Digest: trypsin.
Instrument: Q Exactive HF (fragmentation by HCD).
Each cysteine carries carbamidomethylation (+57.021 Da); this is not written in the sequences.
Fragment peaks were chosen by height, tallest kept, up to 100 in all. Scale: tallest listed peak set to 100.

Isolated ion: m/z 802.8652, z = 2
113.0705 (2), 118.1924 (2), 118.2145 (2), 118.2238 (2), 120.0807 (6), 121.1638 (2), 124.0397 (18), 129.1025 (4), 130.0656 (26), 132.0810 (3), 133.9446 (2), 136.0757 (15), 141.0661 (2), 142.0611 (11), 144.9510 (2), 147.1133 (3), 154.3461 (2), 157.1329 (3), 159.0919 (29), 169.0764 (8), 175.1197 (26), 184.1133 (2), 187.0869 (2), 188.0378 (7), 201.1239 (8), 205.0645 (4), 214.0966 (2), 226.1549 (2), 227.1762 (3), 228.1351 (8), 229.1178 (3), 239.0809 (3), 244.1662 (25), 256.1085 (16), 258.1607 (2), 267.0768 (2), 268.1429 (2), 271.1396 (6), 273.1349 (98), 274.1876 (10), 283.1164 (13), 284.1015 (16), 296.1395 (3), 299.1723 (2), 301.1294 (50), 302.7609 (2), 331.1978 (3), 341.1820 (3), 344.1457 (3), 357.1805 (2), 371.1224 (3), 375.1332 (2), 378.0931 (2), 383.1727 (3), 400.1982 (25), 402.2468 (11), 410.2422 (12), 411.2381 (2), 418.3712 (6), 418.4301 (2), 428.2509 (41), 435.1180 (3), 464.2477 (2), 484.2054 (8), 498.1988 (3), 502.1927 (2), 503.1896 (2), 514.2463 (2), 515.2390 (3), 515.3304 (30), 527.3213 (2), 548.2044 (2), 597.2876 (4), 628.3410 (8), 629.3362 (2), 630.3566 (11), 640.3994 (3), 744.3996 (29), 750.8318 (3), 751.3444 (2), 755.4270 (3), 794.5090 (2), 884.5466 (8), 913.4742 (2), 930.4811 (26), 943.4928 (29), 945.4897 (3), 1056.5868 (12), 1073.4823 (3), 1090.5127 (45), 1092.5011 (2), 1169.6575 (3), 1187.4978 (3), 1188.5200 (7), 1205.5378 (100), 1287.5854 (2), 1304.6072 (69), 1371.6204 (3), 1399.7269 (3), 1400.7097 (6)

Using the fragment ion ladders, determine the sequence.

The precursor sits at m/z 802.8652 with charge 2+, so the neutral mass is 1603.716 Da.

From a start of water plus a proton (19.018), the y ions read from the C-terminal end:
y1 175.1197: +156.1019 = R
y2 274.1876: +99.0679 = V
y3 402.2468: +128.0592 = Q
y4 515.3304: +113.0836 = L/I
y5 630.3566: +115.0262 = D
y6 744.3996: +114.0430 = N
y7 930.4811: +186.0815 = W
y8 1090.5127: +160.0316 = C(+57.02)
y9 1205.5378: +115.0251 = D
y10 1304.6072: +99.0694 = V
Going from the last y ion to the whole peptide (MH+): 300.12 = a gap (could be H + Y, or N + W, in either order)

The b series is read from the N-terminus and starts from a proton (1.007):
b2 301.1294: +300.1221 = a gap (could be H + Y, or N + W, in either order)
b3 400.1982: +99.0688 = V

These singly charged ions give only part of the sequence: [gap 300.1221]VDCWNDLQVR. L is written for L/I.

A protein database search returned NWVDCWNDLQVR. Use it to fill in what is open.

- NW: calculated 300.122, observed 300.1221
Peptide mass: 1603.720 Da (calculated).

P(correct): 0.99
Marked peaks:
159.0919,imm W
175.1197,y1
201.1239,int DL-28
228.1351,int QV
229.1178,int DL
273.1349,a2
274.1876,y2
283.1164,b2-18
284.1015,b2-17
301.1294,b2
375.1332,int VDC
383.1727,b3-17
400.1982,b3
402.2468,y3
498.1988,b4-17
515.3304,y4
630.3566,y5
744.3996,y6
930.4811,y7
1073.4823,y8-17
1090.5127,y8
1188.5200,y9-17
1205.5378,y9
1287.5854,y10-17
1304.6072,y10